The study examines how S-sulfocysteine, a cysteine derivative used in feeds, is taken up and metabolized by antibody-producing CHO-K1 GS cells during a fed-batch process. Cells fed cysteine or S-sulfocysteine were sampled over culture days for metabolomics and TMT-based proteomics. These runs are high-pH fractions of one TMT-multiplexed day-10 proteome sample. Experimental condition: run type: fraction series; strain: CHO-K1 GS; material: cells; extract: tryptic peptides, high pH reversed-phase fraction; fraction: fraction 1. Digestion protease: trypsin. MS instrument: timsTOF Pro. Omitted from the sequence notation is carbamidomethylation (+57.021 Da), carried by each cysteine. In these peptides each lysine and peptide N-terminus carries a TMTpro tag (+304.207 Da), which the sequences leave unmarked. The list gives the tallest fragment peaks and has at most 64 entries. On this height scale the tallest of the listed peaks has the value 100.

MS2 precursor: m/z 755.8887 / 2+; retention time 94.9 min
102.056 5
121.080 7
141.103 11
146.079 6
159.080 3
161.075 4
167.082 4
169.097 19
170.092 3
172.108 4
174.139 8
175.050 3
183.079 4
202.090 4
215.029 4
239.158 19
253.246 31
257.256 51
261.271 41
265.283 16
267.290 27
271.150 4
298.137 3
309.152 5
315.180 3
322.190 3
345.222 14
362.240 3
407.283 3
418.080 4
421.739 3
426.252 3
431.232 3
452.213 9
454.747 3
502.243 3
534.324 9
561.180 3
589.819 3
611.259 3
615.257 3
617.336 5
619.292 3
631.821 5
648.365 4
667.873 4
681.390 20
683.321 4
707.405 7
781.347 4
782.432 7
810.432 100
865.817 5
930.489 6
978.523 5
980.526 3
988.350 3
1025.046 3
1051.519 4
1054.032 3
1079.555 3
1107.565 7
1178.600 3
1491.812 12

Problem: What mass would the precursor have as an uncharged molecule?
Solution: The neutral mass is 1509.763 Da, from (m/z − 1.00728) × 2.

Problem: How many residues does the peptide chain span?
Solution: It contains 12 residues.

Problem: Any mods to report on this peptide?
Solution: None.

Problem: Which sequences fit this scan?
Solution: TGAFEPAEATVN 98%

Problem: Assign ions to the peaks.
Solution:
* 534.324 = b3
* 681.390 = b4
* 810.432 = b5
* 978.523 = b7
* 1107.565 = b8
* 1178.600 = b9
* 782.432 = a5
* 102.056 = imm E

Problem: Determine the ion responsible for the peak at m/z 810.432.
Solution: The ion at m/z 810.432 is b5, corresponding to the first 5 residues (TGAFE), charge 1+.